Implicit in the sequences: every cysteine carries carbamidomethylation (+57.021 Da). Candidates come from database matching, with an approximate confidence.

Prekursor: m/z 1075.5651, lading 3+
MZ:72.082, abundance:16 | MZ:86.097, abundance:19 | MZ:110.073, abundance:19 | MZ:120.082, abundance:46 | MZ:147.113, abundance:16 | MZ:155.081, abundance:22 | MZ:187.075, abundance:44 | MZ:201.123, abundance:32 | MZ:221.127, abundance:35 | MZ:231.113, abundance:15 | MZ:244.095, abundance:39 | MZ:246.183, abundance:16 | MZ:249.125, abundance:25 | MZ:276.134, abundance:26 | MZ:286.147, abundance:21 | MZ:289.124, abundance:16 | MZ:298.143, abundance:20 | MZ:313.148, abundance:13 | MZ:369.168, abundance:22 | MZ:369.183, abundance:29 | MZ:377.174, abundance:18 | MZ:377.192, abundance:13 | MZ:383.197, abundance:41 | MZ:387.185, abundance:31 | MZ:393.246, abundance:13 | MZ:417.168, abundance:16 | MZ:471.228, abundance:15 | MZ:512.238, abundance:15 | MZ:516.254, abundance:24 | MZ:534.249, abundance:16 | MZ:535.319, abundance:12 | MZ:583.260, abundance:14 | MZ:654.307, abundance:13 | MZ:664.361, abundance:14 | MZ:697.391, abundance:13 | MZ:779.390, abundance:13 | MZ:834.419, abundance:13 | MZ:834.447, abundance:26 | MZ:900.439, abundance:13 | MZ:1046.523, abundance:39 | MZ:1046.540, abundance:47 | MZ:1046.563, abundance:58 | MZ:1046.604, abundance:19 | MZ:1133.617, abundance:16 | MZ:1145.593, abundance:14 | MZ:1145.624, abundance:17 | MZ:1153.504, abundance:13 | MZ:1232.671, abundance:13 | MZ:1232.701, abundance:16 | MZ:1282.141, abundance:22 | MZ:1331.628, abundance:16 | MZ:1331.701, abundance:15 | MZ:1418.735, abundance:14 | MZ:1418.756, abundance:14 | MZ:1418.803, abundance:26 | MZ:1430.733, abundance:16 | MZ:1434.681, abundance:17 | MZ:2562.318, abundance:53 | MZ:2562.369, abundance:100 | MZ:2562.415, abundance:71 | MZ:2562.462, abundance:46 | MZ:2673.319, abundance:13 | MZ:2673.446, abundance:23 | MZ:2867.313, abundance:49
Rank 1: ADVTFQPGTGITGIHLSVVGEVPGLDEAAFVK
ID confidence: good, 90%
Competing matches: nothing close
Molecular formula: C146H230N36O46
Mass error: -0.9 ppm
Intensity explained: 31%
Bonds covered: 13 of 31
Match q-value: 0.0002
Organism: Streptomyces globisporus
Neutral mass: 3223.673 Da
Annotation:
MZ:72.082, abundance:16, id:imm. V | MZ:86.097, abundance:19, id:imm. L/I | MZ:110.073, abundance:19, id:imm. H | MZ:120.082, abundance:46, id:imm. F | MZ:147.113, abundance:16, id:y1 | MZ:155.081, abundance:22, id:? | MZ:187.075, abundance:44, id:b2 | MZ:201.123, abundance:32, id:? | MZ:221.127, abundance:35, id:? | MZ:231.113, abundance:15, id:? | MZ:244.095, abundance:39, id:? | MZ:246.183, abundance:16, id:y2 | MZ:249.125, abundance:25, id:? | MZ:276.134, abundance:26, id:? | MZ:286.147, abundance:21, id:? | MZ:289.124, abundance:16, id:? | MZ:298.143, abundance:20, id:? | MZ:313.148, abundance:13, id:PGTG internal | MZ:369.168, abundance:22, id:? | MZ:369.183, abundance:29, id:b4-H2O | MZ:377.174, abundance:18, id:? | MZ:377.192, abundance:13, id:? | MZ:383.197, abundance:41, id:? | MZ:387.185, abundance:31, id:b4 | MZ:393.246, abundance:13, id:y3 | MZ:417.168, abundance:16, id:? | MZ:471.228, abundance:15, id:? | MZ:512.238, abundance:15, id:? | MZ:516.254, abundance:24, id:b5-H2O | MZ:534.249, abundance:16, id:b5 | MZ:535.319, abundance:12, id:y5 | MZ:583.260, abundance:14, id:? | MZ:654.307, abundance:13, id:? | MZ:664.361, abundance:14, id:y6 | MZ:697.391, abundance:13, id:? | MZ:779.390, abundance:13, id:y7 | MZ:834.419, abundance:13, id:? | MZ:834.447, abundance:26, id:? | MZ:900.439, abundance:13, id:? | MZ:1046.523, abundance:39, id:? | MZ:1046.540, abundance:47, id:? | MZ:1046.563, abundance:58, id:y10 | MZ:1046.604, abundance:19, id:? | MZ:1133.617, abundance:16, id:? | MZ:1145.593, abundance:14, id:? | MZ:1145.624, abundance:17, id:y11 | MZ:1153.504, abundance:13, id:? | MZ:1232.671, abundance:13, id:? | MZ:1232.701, abundance:16, id:? | MZ:1282.141, abundance:22, id:? | MZ:1331.628, abundance:16, id:? | MZ:1331.701, abundance:15, id:y13 | MZ:1418.735, abundance:14, id:? | MZ:1418.756, abundance:14, id:? | MZ:1418.803, abundance:26, id:? | MZ:1430.733, abundance:16, id:y14 | MZ:1434.681, abundance:17, id:? | MZ:2562.318, abundance:53, id:? | MZ:2562.369, abundance:100, id:? | MZ:2562.415, abundance:71, id:? | MZ:2562.462, abundance:46, id:? | MZ:2673.319, abundance:13, id:b27-NH3 | MZ:2673.446, abundance:23, id:y27-H2O | MZ:2867.313, abundance:49, id:?

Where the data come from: Organism(s): Streptomyces globisporus. Recorded for this sample: material: mycelium; setting: rhizosphere isolate of wild medicinal plants; medium: ISP-4 broth; time: 3 days growth; extract: intracellular proteins, tryptic digest. The digest was prepared with trypsin. For these measurements the instrument was TripleTOF 5600.